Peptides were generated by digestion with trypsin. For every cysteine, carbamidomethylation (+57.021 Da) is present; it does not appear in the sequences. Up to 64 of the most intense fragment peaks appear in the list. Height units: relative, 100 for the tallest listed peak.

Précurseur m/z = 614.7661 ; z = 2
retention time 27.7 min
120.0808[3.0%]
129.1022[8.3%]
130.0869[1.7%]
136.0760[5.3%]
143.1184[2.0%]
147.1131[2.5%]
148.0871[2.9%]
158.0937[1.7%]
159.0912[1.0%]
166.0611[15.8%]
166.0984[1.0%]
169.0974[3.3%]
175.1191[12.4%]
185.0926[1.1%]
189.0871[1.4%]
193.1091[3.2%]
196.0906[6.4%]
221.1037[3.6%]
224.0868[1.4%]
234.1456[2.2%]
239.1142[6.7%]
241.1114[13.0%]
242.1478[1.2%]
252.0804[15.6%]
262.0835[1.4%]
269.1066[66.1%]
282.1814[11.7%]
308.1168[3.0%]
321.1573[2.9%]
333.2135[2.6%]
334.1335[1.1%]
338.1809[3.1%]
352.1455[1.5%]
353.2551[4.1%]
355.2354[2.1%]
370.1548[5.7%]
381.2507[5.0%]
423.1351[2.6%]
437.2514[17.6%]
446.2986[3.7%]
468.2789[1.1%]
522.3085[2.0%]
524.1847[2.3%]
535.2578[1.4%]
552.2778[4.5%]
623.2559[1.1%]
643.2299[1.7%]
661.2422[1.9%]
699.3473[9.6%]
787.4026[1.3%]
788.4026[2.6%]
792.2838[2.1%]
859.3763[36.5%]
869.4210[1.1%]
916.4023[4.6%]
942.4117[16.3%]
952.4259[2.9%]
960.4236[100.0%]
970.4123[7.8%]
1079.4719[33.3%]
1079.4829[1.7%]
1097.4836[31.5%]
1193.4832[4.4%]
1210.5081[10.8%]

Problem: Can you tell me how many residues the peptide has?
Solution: The peptide is 9 residues long.

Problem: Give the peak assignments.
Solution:
* 120.08 = imm F
* 136.08 = imm Y
* 158.09 = y1-NH3
* 175.12 = y1
* 221.10 = int(HT-H2O)
* 239.11 = int(HT)
* 241.11 = a2
* 262.08 = int(TC)
* 269.11 = b2
* 321.16 = y2-NH3
* 338.18 = y2
* 352.15 = b3-H2O
* 370.15 = b3
* 423.14 = int(CFD)
* 437.25 = y3
* 524.18 = int(TCFD)
* 552.28 = y4
* 699.35 = y5
* 792.28 = b6
* 859.38 = y6
* 942.41 = y7-H2O
* 960.42 = y7
* 1079.47 = y8-H2O
* 1097.48 = y8

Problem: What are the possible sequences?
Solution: MHTCFDVYR
Confidence: 0.99
Alternative assignments: -

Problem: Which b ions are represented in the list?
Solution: b2, b3 and b6.

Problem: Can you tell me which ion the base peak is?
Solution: m/z: 960.4236 | Ion: y7 | Description: the last 7 residues (TCFDVYR), charge 1+

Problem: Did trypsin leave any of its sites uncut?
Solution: There are none.

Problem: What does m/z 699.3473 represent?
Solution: m/z 699.3473, ion y5, the last 5 residues (FDVYR), charge 1+.